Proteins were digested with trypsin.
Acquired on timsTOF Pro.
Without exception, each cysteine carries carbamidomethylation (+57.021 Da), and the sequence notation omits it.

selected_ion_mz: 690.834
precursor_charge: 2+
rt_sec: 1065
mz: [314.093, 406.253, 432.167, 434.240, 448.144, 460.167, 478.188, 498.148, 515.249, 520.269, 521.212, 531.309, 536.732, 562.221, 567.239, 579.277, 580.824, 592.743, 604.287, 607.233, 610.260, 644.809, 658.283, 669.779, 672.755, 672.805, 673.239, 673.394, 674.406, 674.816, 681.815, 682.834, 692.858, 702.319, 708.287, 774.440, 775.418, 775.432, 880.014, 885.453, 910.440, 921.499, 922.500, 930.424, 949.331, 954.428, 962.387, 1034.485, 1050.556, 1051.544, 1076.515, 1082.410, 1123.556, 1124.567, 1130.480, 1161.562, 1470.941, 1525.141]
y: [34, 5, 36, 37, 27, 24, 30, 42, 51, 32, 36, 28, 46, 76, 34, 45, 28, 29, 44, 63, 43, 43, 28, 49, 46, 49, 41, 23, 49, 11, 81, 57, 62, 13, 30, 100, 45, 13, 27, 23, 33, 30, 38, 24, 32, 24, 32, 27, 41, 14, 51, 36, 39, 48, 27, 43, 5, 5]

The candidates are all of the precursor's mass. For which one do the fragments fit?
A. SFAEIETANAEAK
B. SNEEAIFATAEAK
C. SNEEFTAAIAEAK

C
b and y ions matched in the spectrum: 1 for A, 4 for B and 9 for C.

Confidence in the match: 99%
Identified fragments:
531.309 → y5
673.394 → y7
774.440 → y8
921.499 → y9
1050.556 → y10
460.167 → b4
607.233 → b5
708.287 → b6
1034.485 → b10
1161.562 → y11-H2O
314.093 → b3-NH3